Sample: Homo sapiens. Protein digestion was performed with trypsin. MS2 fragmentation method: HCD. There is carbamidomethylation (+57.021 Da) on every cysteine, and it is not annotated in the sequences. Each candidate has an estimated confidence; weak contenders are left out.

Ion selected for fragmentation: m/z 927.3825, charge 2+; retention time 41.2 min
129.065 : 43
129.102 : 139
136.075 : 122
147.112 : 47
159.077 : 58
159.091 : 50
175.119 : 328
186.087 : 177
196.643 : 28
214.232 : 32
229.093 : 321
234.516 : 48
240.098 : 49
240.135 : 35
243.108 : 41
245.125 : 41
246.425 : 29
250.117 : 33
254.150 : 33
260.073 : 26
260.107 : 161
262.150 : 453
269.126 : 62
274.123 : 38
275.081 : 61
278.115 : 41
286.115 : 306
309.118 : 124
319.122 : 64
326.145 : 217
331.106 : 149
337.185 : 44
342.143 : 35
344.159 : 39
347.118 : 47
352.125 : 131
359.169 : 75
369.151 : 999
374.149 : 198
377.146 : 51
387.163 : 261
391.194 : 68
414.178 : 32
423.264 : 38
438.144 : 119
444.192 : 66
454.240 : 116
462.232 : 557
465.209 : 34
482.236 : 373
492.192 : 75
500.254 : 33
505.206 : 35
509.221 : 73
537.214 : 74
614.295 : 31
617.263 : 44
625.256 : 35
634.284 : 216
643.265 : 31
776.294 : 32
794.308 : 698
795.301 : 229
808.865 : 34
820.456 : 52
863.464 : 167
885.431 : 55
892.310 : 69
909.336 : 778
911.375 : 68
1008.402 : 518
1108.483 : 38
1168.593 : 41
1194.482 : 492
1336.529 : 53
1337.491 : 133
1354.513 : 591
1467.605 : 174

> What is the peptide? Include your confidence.
[Carbamyl]-GQGTICWVDCGDAESR [near certain, 99%]

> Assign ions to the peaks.
159.077 is GT internal, 159.091 is imm. W, 175.119 is y1, 186.087 is QG internal, 229.093 is b2, 245.125 is y2-NH3, 262.150 is y2, 274.123 is IC internal, 286.115 is b3, 319.122 is CW-CO internal, 347.118 is CW internal, 359.169 is a4, 369.151 is b4-H2O, 387.163 is b4, 391.194 is y3, 462.232 is y4, 482.236 is b5-H2O, 500.254 is b5, 617.263 is y6-NH3, 634.284 is y6, 776.294 is y7-H2O, 794.308 is y7, 892.310 is y8-NH3, 909.336 is y8, 1008.402 is y9, 1194.482 is y10, 1336.529 is y11-H2O, 1337.491 is y11-NH3, 1354.513 is y11, 1467.605 is y12

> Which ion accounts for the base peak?
Identity of m/z 369.151: b4-H2O - the first 4 residues (GQGT), charge 1+ after loss of water.

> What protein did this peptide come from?
Protein disulfide-isomerase A5 (PDIA5, Q14554), residues 76 to 91.

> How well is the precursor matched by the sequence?
The calculated value is m/z 927.3807, and the resulting error is +1.9 ppm.

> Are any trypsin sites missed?
Zero.